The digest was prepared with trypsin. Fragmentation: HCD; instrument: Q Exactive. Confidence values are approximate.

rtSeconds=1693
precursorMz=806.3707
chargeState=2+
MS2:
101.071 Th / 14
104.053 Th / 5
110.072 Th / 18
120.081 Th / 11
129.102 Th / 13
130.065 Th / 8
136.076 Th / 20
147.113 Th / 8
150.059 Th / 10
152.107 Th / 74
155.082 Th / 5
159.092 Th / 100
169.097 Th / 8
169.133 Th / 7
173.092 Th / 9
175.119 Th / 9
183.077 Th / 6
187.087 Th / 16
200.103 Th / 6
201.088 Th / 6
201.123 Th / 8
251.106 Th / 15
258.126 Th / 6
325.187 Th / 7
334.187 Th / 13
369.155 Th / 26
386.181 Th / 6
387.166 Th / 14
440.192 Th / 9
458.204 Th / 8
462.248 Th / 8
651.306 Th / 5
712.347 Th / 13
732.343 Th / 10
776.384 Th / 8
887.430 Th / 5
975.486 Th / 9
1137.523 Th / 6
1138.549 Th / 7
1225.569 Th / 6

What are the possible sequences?
EAWAQWQHK(cr)QTM
Reliability: 90%
Other contenders: none

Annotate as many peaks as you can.
- imm(W), 159.09
- b3-H2O, 369.16
- imm(H), 110.07
- y2, 251.11
- imm(Q), 101.07
- b3, 387.17
- internal-HK(cr), 334.19
- y5, 712.35
- y1, 150.06
- b4-H2O, 440.19
- a2, 173.09
- b4, 458.20
- internal-QHK(cr), 462.25
- internal-K(cr)Q, 325.19
- internal-AW, 258.13
- y9, 1225.57
- y8-NH3, 1137.52
- b2, 201.09
- internal-WAQ, 386.18
- b2-H2O, 183.08
- internal-AQ, 200.10
- imm(M), 104.05

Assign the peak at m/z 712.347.
m/z 712.347: y5, the last 5 residues (HKQTM), charge 1+.

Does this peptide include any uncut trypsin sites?
No missed cleavages.

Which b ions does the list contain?
b2, b3 and b4.